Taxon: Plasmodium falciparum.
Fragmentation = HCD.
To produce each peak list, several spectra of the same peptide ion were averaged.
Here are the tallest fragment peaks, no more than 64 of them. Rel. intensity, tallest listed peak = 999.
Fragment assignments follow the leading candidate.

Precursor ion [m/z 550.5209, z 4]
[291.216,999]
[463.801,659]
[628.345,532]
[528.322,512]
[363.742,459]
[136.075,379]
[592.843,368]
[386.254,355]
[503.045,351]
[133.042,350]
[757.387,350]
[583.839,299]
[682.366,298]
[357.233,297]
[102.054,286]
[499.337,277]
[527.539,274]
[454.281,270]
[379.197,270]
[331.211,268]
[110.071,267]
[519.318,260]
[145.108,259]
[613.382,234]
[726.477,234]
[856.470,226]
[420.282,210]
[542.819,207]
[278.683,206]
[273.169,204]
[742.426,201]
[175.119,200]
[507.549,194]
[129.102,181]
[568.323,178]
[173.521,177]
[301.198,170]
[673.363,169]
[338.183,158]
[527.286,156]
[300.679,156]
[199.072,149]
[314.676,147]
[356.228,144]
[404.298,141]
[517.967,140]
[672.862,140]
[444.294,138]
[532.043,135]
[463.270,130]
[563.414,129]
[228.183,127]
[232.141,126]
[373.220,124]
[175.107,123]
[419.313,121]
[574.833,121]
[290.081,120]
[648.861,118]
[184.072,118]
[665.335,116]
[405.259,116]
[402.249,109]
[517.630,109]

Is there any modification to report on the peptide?
Yes. Modification(s): an iTRAQ 4-plex tag on the N-terminus, phosphorylation on S4, carbamidomethylation on C7, an iTRAQ 4-plex tag on K13 and an iTRAQ 4-plex tag on K14.

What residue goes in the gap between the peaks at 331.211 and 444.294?
Gap of 113.083 observed, consistent with residue mass 113.084 for leucine or isoleucine (L/I).

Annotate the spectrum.
291.216 y1 +K[iTRAQ4plex], 563.414 y2 +K[iTRAQ4plex], 726.477 y3 +Y, 363.742 y3++, 420.282 y4++ +I, 463.801 y5++ +S, 528.322 y6++ +E, 592.843 y7++ +E, 672.862 y8++ +C[Carbamidomethyl], 232.141 b1 +[iTRAQ4plex]-S, 331.211 b2 +V, 444.294 b3 +I, 519.318 y6-H2O++, 583.839 y7-H2O++, 628.345 b5-H3PO4, 757.387 b6-H3PO4, 290.081 internal EC[Carbamidomethyl], 102.054 E immonium, 133.042 C(cam) immonium, 136.075 Y immonium, 145.108 whole tag, 673.363 y8++ 13C

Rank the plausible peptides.
[iTRAQ4plex]-SVIS[Phospho]DEC[Carbamidomethyl]EESIYK[iTRAQ4plex]K[iTRAQ4plex] 0.99

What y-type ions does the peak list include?
y1, y2, y3, y4, y5, y6, y7 and y8.